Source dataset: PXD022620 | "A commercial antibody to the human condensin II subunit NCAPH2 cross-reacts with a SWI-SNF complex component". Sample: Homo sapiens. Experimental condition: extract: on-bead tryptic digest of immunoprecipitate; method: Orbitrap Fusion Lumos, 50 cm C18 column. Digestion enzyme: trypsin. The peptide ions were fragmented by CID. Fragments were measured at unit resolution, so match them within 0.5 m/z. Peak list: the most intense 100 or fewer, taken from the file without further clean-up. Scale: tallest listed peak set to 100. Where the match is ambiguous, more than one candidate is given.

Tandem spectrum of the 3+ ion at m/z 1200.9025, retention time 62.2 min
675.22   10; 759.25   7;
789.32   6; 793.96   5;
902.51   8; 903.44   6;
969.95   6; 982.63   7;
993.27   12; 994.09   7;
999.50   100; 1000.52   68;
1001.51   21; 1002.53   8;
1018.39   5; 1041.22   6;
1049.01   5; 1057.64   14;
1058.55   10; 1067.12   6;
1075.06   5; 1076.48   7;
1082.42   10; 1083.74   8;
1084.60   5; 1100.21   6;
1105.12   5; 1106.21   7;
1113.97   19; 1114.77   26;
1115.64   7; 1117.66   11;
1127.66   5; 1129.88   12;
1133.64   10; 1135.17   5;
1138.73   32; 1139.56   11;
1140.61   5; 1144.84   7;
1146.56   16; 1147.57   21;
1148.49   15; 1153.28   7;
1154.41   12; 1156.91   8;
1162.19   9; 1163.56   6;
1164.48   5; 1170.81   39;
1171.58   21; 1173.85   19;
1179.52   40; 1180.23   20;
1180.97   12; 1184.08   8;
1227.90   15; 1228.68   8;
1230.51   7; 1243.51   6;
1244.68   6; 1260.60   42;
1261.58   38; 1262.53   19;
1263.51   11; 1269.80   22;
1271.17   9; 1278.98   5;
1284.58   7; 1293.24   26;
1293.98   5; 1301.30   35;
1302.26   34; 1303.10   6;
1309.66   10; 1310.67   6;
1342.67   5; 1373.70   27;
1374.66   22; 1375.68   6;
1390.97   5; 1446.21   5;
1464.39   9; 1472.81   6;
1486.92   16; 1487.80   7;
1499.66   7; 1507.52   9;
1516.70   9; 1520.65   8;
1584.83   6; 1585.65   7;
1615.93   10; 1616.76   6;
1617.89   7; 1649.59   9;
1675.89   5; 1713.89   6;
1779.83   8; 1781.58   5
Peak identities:
y5	675.22
y7	902.51
b17²⁺	993.27
y8	999.50
y8 isotope	1000.52
b18²⁺	1057.64
b19²⁺	1113.97
b10-H2O	1127.66
y9	1146.56
b20²⁺	1170.81
b11	1260.60
y10	1261.58
y10 isotope	1262.53
b22²⁺	1301.30
y11	1374.66
y11 isotope	1375.68
b13-NH3	1499.66
b13	1516.70
b26²⁺	1520.65
b29²⁺	1713.89
y14	1779.83
Peptide matches:
1. ADAQQNKFNKDQQSAFYEILN[Deamidated]M[Oxidation]PNLNEEQR (long shot, 35%)
2. ADAQQNKFNKDQQSAFYEILNM[Oxidation]PNLNEEQR at M+1 (long shot, 20%)
3. ADAQQNKFNKDQQSAFYEILNM[Oxidation]PNLN[Deamidated]EEQR (long shot, 15%)
4. ADAQQNKFNKDQQSAFYEILNM[Oxidation]PN[Deamidated]LNEEQR (long shot, 10%)
Measured neutral mass: 3599.686 Da